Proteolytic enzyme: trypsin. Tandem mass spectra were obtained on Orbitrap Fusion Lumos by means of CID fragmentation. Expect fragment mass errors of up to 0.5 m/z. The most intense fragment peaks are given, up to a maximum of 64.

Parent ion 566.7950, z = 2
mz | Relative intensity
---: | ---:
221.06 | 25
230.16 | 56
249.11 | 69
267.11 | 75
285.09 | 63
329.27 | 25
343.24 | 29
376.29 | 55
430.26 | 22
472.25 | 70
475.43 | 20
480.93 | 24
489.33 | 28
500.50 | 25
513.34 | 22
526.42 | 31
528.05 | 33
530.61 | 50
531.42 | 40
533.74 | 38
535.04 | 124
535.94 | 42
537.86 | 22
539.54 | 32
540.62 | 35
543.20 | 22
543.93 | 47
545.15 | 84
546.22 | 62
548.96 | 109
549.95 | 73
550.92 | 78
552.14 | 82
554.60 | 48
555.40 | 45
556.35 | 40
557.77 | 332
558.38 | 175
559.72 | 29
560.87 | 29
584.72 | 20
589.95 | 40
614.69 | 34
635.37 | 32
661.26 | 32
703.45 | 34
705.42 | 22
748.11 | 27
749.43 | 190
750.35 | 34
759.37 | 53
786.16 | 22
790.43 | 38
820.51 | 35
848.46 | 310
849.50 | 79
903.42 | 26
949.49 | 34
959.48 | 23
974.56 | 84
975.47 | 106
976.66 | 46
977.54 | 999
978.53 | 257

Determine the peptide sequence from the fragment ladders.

Precursor neutral mass is 1131.575 Da (m/z 566.7950, charge state 2+).

In the b series, reading runs from the N-terminus and begins at a proton (1.007):
b1 343.24: +342.23 = L/I with the terminal +229.16
b2 472.25: +129.01 = E
b3 635.37: +163.12 = Y
b4 749.43: +114.06 = N
b5 848.46: +99.03 = V
b6 977.54: +129.08 = E
Delta (MH+ - H2O - last b): 137.03 = H

Calculated mass 1131.576 Da; matched peptide [TMT6plex]-IEYNVEH. The mass differences alone cannot distinguish L from I.

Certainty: 99%
Peak assignments: b6+ 977.54, precursor-H2O++ 557.77, b5+ 848.46, b6+ M+1 978.53, b4+ 749.43, b5+ M+1 849.50, y2-H2O+ 267.11, b2+ 472.25, y2+ 285.09, a5+ 820.51, b4+ M+1 750.35, a6+ 949.49, y5+ 661.26, b3+ 635.37, b1+ 343.24, b6-H2O+ 959.48